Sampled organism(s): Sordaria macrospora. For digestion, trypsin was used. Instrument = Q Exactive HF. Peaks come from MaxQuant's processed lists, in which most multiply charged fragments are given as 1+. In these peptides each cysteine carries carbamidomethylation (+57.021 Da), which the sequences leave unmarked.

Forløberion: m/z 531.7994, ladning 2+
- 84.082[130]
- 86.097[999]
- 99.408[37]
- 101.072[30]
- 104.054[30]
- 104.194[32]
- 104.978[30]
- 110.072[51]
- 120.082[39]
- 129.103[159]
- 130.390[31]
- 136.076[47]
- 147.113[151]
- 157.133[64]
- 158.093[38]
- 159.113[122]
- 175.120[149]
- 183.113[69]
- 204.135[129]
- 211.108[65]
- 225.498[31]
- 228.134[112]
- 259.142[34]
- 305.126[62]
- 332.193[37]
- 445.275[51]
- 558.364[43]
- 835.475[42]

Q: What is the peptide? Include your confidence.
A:
#1 LNNYLLQGK, probability 0.99

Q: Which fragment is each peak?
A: 84.082: Imm-K-NH3, 86.097: Imm-L/I, 101.072: Imm-Q, 129.103: y_1-H2O, 136.076: Imm-Y, 147.113: y_1, 204.135: y_2, 211.108: b_2-NH3, 228.134: b_2, 332.193: y_3, 445.275: y_4, 558.364: y_5, 835.475: y_7

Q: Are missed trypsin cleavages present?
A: Zero.

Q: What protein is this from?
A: RRM domain-containing protein (SMACR_07100, A0A8S8ZP37), residues 205 to 213.

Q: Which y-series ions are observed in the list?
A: y1, y2, y3, y4, y5 and y7.

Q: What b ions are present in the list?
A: b2.